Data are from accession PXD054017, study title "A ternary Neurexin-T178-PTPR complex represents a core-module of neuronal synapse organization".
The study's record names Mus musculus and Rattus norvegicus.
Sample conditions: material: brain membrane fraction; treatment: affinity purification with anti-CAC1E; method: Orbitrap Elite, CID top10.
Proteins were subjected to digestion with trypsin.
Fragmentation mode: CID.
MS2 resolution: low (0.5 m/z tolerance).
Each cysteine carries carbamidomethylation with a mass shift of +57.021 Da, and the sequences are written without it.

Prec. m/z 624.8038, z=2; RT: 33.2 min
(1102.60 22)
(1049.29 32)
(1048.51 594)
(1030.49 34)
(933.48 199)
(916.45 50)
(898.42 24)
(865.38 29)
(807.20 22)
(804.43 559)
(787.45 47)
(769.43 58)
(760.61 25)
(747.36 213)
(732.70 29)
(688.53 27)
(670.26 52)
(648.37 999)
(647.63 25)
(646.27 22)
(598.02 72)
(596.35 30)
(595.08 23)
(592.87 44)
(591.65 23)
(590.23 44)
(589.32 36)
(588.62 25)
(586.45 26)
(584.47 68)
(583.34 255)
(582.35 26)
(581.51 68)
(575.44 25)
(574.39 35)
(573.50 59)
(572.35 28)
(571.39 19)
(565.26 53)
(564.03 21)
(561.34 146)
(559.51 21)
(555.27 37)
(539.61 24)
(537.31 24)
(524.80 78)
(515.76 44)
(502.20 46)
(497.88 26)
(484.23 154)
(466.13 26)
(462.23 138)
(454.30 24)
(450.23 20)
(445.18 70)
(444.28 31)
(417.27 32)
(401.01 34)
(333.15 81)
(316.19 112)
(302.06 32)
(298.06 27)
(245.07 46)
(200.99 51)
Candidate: SLDEGVSVEGEK (prob. 0.99)
Mods: none
Calculated monoisotopic mass: 1247.5881 Da
Precursor error: +3.9 ppm
Cleavages seen: 9 of 11
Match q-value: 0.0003
Species: Mus musculus
Neutral mass: 1247.593 Da
Peak annotations: {"316.19": "b3", "333.15": "y3", "417.27": "a4", "444.28": "y4-H2O", "462.23": "y4", "484.23": "b5-H2O", "502.20": "b5", "524.80": "y10^2", "561.34": "y5", "583.34": "b6-H2O", "584.47": "b6-H2O M+1", "648.37": "y6", "670.26": "b7-H2O", "747.36": "y7", "769.43": "b8-H2O", "804.43": "y8", "898.42": "b9-H2O", "933.48": "y9", "1030.49": "y10-H2O", "1048.51": "y10", "1102.60": "b11"}